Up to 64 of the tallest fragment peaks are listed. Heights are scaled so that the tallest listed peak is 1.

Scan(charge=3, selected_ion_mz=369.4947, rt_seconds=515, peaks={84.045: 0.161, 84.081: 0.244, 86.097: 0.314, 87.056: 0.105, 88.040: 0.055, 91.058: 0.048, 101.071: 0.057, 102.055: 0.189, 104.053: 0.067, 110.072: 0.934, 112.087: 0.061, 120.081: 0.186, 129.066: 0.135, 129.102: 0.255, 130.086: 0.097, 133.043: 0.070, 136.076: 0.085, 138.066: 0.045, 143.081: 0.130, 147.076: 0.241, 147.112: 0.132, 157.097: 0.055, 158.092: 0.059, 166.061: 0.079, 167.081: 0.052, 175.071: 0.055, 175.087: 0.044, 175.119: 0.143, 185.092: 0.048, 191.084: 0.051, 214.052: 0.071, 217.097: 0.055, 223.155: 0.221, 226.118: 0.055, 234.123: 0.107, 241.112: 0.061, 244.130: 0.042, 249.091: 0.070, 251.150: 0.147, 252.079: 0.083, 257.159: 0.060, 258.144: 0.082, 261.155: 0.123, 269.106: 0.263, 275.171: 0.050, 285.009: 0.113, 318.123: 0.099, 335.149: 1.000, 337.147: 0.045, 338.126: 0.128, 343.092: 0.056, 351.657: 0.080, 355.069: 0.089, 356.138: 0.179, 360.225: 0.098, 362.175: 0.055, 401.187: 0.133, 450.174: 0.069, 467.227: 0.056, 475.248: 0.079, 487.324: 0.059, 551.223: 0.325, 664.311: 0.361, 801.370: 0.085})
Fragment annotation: 175.12 is y1; 335.15 is y2; 450.17 is y3; 551.22 is y4; 664.31 is y5; 801.37 is y6; 401.19 is y6(2+); 175.07 is b2; 158.09 is y1-NH3; 318.12 is y2-NH3; 147.08 is a2; 223.16 is HI-CO internal; 241.11 is MH-CO internal; 251.15 is HI internal; 269.11 is MH internal; 338.13 is SMH-H2O internal; 356.14 is SMH internal; 467.23 is HITD internal; 86.10 is immonium L/I; 88.04 is immonium D; 104.05 is immonium M; 110.07 is immonium H; 112.09 is immonium R-NH3; 133.04 is immonium C(cam)
Top hit: SSMHITDC(+57.02)R 0.99
Mods: carbamidomethylation on C8
Formula: C42H71N15O16S2
Precursor mass error: -2.0 ppm
Backbone bonds with an ion: 7 of 8
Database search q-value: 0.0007
Protein's organism: Homo sapiens
Peptide ends: one end was not made by the enzyme

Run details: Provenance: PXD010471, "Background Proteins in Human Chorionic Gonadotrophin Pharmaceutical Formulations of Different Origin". Origin (species): Homo sapiens. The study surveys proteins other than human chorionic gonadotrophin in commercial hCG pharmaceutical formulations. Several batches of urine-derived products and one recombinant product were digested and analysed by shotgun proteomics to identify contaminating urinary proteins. The peptides come from proteins digested with trypsin. Measured on Q Exactive (HCD).